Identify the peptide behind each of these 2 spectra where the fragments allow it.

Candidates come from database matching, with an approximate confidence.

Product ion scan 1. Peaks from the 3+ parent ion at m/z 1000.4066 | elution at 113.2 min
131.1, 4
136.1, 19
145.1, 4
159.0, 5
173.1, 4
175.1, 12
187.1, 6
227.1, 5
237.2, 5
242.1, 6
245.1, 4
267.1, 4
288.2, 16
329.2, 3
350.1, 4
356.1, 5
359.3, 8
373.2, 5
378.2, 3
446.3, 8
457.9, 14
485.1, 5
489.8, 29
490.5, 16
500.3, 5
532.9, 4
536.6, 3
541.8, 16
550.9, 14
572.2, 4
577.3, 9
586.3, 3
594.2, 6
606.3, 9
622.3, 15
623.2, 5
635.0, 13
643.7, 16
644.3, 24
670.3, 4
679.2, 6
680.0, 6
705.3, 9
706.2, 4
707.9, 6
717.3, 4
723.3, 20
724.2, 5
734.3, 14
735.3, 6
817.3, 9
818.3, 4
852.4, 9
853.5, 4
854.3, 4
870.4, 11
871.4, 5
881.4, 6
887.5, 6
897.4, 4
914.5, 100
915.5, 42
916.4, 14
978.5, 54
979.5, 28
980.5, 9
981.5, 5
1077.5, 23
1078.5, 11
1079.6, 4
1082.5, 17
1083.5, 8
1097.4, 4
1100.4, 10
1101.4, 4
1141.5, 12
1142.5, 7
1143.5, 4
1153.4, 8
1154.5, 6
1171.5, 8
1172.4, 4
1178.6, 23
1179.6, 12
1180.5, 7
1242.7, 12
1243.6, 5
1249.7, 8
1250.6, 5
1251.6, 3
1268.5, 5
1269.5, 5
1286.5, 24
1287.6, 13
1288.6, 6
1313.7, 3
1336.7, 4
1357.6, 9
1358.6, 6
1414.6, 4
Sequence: [Acetyl]-SDEEHT[Phospho]FETADAGSSATYPM[Oxidation]QC[Carbamidomethyl]SALR
Certainty: 0.80
Next best: [Acetyl]-S[Phospho]DEEHTFETADAGSSATYPM[Oxidation]QC[Carbamidomethyl]SALR (confidence 0.10)
The fragments leave the site open.
Peak labels for the leading candidate: 978.5: y8, 489.8: y8++, 979.5: y8 isotope, 1286.5: b11-H3PO4, 723.3: b6-H3PO4, 136.1: immonium Y, 643.7: b11-H3PO4++, 288.2: y2, 622.3: b5-H2O or y10++, 734.3: y6, 550.9: b9-H3PO4++, 1287.6: b11-H3PO4 isotope, 1242.7: y10, 175.1: y1, 1141.5: y9, 870.4: b7-H3PO4 or b16-H2O++, 1100.4: b9-H3PO4, 1357.6: b12-H3PO4, 606.3: y5, 446.3: y4, 359.3: y3, 1171.5: b10-H3PO4 or y21-H2O++, 1142.5: y9 isotope, 1358.6: b12-H3PO4 isotope, 881.4: y7, 707.9: b13-H3PO4++, 679.2: b12-H3PO4++, 735.3: y6 isotope, 724.2: b6-H3PO4 isotope, 500.3: b8-H3PO4++, 356.1: b3-H2O, 227.1: b2-H2O, 1243.6: y10 isotope, 245.1: b2, 1101.4: b9-H3PO4 isotope, 717.3: y6-NH3, 1097.4: b8, 1414.6: b13-H3PO4, 586.3: b10-H3PO4++

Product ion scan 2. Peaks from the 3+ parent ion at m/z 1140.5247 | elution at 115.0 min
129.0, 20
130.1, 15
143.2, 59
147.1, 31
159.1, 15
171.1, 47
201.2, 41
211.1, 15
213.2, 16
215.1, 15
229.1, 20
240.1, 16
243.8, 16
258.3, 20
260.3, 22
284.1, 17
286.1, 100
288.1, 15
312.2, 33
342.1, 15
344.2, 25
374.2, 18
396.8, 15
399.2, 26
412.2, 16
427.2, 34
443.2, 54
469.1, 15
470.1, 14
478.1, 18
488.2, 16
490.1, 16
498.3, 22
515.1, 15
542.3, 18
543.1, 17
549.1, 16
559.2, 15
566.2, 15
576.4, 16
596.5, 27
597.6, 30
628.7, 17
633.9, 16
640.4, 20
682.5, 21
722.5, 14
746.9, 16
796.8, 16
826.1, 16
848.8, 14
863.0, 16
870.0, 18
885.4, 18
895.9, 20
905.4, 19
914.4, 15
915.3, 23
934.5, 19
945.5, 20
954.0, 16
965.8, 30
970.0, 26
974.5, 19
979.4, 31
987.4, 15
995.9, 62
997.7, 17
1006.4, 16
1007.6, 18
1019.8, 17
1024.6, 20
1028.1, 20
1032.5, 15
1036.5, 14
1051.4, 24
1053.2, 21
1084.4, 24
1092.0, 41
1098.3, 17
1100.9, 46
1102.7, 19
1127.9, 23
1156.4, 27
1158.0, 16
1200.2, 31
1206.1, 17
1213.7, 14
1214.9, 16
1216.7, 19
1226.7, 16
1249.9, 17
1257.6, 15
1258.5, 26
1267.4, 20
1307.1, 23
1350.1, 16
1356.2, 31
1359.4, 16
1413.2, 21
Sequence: AVDIDTIDAQPLHEGPKIDDS[Phospho]PQDEVNS[Phospho]IK
Certainty: 0.55
Next best: AVDIDT[Phospho]IDAQPLHEGPKIDDSPQDEVNS[Phospho]IK (confidence 0.25); AVDIDT[Phospho]IDAQPLHEGPKIDDS[Phospho]PQDEVNSIK (confidence 0.10)
The fragments leave the site open.
Peak labels for the leading candidate: 286.1: b3, 143.2: a2, 443.2: y4-H3PO4 or y7++, 171.1: b2, 1092.0: b29+++ or y19-H3PO4++, 427.2: y3, 147.1: y1, 965.8: b27-H3PO4+++, 399.2: b4, 1084.4: y18++, 260.3: y2, 640.4: y5, 542.3: y5-H3PO4, 914.4: b9 or y8-H3PO4

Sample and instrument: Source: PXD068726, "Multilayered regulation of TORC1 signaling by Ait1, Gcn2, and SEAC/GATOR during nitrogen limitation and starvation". The origin of the sample is Saccharomyces cerevisiae. For digestion, trypsin was used. MS/MS acquired on Orbitrap Fusion Lumos. Fragment m/z values are accurate only to about 0.5.